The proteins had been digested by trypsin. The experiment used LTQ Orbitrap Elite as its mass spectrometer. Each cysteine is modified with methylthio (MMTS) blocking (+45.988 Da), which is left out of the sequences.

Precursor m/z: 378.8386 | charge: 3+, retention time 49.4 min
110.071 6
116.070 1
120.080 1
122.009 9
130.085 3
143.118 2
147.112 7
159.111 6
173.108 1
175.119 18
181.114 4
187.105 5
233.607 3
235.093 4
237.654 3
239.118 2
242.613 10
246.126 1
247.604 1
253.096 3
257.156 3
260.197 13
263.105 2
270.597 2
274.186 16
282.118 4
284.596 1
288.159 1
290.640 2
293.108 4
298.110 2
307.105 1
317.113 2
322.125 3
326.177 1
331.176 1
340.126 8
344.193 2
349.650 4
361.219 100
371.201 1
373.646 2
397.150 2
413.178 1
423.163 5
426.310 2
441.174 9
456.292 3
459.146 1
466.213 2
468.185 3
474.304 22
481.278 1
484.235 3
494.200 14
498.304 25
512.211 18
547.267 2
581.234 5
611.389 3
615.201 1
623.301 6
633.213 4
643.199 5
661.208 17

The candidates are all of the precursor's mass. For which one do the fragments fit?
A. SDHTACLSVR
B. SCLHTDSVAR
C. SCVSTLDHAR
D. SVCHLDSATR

The answer is A, SDHTACLSVR.

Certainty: secure, 99%
Matched peaks: {"imm(H)": 110.071, "y1+": 175.119, "y3++": 181.114, "y4++": 237.654, "b5-H2O++": 247.604, "int. DH": 253.096, "y2+": 274.186, "b3+": 340.126, "y3-NH3+": 344.193, "y3+": 361.219, "a4+": 413.178, "b4-H2O+": 423.163, "b4+": 441.174, "y4-H2O+": 456.292, "int. HTAC": 459.146, "y4+": 474.304, "b5-H2O+": 494.200, "b5+": 512.211, "y5+": 623.301, "a6+": 633.213, "b6-H2O+": 643.199, "b6+": 661.208}